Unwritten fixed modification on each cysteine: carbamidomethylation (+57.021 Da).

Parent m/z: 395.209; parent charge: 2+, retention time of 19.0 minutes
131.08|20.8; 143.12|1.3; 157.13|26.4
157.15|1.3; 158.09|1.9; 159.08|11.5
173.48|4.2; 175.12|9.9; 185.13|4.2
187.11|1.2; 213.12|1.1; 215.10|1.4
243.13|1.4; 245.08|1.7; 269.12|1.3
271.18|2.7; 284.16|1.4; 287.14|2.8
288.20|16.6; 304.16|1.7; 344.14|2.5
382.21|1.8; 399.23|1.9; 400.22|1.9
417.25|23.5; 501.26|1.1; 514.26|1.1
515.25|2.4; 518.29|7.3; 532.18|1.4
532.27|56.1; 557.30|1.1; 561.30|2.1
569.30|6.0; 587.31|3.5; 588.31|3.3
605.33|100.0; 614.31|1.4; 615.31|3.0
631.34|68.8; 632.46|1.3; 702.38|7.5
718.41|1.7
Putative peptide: SAVDEIR (confidence 99%)
Modifications: none | Formula: C32H56N10O13 | Matched intensity: 57% | Taxon: Schizosaccharomyces japonicus
Assignments:
- 131.08: a2
- 158.09: y1-NH3
- 159.08: b2
- 175.12: y1
- 187.11: internal VD-CO
- 215.10: internal VD
- 243.13: internal EI
- 245.08: internal DE
- 271.18: y2-NH3
- 288.20: y2
- 344.14: internal VDE
- 399.23: y3-H2O
- 400.22: y3-NH3
- 417.25: y3
- 514.26: y4-H2O
- 515.25: y4-NH3
- 532.27: y4
- 614.31: y5-NH3
- 631.34: y5
- 702.38: y6

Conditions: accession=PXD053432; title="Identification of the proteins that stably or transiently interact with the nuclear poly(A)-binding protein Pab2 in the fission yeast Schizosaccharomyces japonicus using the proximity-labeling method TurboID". Sample species: Schizosaccharomyces japonicus. Cells lysed in RIPA buffer; biotinylated proteins captured on streptavidin beads, trypsin-digested, desalted on SOLAµ plates; label-free nanoLC-MS/MS (Easy-nLC 1200, 60-min C18 gradient) on Orbitrap Fusion; MaxQuant search. Recorded for this sample: material: vegetative cells; genotype: parental strain (untagged); treatment: no bait (parental control); extract: streptavidin enrichment of biotinylated proteins. Proteins were proteolysed with trypsin. The measurements used Orbitrap Fusion as the mass spectrometer and HCD for fragmentation.